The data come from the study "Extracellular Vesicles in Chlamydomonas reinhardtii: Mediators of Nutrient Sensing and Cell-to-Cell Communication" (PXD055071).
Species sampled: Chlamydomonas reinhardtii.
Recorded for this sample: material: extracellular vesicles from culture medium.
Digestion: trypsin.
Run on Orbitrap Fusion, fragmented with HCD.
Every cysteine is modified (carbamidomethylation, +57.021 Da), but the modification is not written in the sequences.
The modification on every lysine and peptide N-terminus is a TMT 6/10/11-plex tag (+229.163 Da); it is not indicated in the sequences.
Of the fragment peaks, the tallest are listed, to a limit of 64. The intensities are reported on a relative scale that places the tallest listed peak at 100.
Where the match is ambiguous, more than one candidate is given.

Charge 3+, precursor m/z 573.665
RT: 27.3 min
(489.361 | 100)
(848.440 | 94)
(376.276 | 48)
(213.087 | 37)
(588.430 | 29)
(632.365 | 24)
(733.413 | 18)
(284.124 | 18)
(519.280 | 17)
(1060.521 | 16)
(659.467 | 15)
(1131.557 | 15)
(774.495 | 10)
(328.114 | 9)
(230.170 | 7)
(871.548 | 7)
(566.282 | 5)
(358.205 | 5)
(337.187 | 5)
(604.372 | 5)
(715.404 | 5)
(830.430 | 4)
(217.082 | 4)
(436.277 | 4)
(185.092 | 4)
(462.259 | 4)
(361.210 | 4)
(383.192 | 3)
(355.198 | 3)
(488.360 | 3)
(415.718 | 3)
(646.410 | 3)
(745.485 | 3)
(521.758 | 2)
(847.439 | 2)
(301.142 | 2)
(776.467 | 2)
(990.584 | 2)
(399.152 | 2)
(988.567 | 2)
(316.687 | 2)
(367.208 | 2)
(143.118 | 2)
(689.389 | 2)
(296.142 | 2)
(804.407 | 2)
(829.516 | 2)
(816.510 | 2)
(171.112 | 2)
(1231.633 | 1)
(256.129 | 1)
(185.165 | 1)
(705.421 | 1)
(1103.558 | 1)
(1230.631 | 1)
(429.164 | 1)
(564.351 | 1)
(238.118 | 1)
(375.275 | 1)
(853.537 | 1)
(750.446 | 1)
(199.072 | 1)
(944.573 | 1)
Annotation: y1 = 376.276; y2 = 489.361; y3 = 588.430; y4 = 659.467; y5 = 774.495; y6 = 871.548; y6 2+ = 436.277; b1 = 361.210; b2 = 462.259; b3 = 519.280; b4 = 632.365; b5 = 733.413; b6 = 848.440; b8 = 1060.521; b9 = 1131.557; b10 = 1230.631; y6-H2O = 853.537; b5-H2O = 715.404; b6-H2O = 830.430; a4 = 604.372; a5 = 705.421; a9 = 1103.558; int(GL-CO) = 143.118; int(GL) = 171.112; int(DP-CO) = 185.092; int(TD-H2O) = 199.072; int(DP) = 213.087; int(TD) = 217.082; int(PDA) = 284.124; int(DPD) = 328.114; int(PDAV) = 383.192; int(DPDA) = 399.152; int(TDPD) = 429.164; whole tag = 230.170; b10 isotope = 1231.633
Potential peptides: {"MTGLTDPDAVLK": "99%"}
Mods: only the fixed ones
Calculated mass: 1717.9690 Da
Share of listed intensity explained: 89%
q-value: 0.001
From protein: Pherophorin domain-containing protein (CHLRE_11g468800v5, A0A2K3D874)
Location: 285-296
Species: Chlamydomonas reinhardtii